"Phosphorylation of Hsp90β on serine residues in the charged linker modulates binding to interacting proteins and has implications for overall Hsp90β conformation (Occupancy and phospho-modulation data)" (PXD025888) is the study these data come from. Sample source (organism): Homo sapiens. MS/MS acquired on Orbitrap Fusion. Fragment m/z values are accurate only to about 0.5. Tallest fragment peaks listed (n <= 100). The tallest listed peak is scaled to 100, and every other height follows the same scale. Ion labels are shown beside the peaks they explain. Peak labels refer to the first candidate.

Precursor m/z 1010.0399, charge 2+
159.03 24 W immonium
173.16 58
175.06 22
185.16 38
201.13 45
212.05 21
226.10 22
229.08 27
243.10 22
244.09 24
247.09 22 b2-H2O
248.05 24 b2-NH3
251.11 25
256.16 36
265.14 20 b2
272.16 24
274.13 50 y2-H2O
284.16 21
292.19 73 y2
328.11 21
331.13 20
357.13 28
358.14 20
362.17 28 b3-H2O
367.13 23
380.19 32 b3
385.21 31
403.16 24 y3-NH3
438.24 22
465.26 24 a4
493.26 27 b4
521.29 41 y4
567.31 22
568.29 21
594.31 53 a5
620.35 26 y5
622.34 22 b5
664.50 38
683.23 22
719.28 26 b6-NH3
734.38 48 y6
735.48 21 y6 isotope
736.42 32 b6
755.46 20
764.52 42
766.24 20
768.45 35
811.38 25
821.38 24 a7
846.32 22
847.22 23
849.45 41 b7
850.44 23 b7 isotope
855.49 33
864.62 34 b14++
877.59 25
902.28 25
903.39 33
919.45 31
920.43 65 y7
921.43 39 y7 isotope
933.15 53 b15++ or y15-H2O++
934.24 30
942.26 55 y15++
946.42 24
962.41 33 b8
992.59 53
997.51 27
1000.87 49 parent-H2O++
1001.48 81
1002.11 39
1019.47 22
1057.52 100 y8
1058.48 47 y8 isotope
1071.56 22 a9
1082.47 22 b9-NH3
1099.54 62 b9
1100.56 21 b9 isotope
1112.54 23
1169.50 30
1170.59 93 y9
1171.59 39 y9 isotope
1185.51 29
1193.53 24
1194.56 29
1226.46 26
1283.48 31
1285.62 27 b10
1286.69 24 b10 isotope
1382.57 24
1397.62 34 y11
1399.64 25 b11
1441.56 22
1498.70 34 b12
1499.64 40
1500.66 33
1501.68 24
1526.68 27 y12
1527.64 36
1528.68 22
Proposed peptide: K[+8.0142]QDIENILHWNVTQHK[+8.0142] (prob. 99%)
Mods: a heavy SILAC label on K1 and a heavy SILAC label on K16
Bond coverage: 13 of 15
Protein: Cytoplasmic aconitate hydratase (ACO1, P21399)
Organism: Homo sapiens
Order taken from the database: T13-Q14, H15-K16